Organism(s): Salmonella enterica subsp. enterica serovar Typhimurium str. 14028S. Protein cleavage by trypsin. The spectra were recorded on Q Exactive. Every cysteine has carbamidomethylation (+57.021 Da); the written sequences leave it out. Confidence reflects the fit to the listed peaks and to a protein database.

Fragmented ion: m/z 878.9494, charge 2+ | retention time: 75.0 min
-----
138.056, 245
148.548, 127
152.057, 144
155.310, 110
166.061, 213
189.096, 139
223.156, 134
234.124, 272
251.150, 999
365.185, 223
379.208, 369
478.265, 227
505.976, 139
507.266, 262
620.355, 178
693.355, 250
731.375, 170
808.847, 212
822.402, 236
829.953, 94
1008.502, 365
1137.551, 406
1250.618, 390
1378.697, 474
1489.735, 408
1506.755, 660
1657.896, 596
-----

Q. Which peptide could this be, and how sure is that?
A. {"LHQQLETDVSQISMK": "99%"}

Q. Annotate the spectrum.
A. 251.150: b2 | 1506.755: y13 | 1378.697: y12 | 1489.735: y13-17 | 1137.551: y10 | 1250.618: y11 | 379.208: b3 | 1008.502: y9 | 507.266: b4 | 693.355: y6 | 822.402: y14^2 | 478.265: y4 | 365.185: y3 | 620.355: b5 | 731.375: b6-18 | 223.156: a2

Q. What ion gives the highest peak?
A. m/z 251.150: b2, the first 2 residues (LH), charge 1+.

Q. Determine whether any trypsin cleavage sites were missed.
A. Count: 0.

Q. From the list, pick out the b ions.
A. b2, b3, b4 and b5.

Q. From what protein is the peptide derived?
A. VirG-like protein (STM14_0362, A0A0F6AXB3, Salmonella typhimurium), residues 54 to 68 (shared; other genes: 10).